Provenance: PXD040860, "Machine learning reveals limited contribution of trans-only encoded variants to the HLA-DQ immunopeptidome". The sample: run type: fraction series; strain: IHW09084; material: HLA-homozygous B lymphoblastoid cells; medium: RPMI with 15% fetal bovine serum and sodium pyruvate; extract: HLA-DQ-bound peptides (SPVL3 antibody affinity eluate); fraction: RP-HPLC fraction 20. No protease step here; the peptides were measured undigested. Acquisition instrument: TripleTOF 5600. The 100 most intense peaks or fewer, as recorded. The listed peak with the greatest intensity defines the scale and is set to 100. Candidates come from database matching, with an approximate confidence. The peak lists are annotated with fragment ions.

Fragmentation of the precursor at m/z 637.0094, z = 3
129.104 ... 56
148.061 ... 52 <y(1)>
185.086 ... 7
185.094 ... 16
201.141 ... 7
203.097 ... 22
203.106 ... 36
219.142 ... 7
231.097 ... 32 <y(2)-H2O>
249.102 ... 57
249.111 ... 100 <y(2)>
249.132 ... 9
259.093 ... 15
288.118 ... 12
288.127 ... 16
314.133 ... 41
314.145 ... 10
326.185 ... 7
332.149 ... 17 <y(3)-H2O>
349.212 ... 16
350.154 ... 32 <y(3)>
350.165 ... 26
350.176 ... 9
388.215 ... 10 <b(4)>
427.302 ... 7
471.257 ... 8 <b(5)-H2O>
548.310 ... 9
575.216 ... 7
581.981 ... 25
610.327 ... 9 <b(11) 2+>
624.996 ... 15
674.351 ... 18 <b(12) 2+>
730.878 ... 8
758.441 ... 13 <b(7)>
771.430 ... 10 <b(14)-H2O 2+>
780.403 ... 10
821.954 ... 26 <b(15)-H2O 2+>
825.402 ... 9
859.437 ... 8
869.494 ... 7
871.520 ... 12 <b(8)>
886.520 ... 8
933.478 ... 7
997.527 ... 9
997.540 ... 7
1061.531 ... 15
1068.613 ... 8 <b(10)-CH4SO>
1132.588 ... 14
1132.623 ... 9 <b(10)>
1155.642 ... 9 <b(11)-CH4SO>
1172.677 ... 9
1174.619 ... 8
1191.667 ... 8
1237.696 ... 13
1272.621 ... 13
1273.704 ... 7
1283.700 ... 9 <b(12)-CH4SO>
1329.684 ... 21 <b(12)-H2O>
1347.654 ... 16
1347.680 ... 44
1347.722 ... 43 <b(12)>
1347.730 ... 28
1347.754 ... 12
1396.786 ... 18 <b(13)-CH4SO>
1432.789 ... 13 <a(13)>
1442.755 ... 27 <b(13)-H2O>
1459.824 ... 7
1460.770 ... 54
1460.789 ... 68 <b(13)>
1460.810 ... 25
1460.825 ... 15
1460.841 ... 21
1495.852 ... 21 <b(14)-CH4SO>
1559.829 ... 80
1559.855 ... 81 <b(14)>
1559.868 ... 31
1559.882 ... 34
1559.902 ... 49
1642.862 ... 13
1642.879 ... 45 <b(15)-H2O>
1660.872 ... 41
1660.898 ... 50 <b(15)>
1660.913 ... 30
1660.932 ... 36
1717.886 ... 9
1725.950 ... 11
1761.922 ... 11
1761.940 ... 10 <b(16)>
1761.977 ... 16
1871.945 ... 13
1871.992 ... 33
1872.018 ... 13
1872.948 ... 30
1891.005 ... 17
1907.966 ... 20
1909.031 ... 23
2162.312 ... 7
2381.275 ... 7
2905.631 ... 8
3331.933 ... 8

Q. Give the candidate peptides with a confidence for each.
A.
1. GTKTTIRLM(+15.99)NSQLVTTE - 99%

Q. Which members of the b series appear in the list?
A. b4, b7, b8, b10, b11, b12, b13, b14, b15 and b16.

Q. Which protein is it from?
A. Beta-galactoside alpha-2,6-sialyltransferase 1 (ST6GAL1, P15907), residues 224 to 240.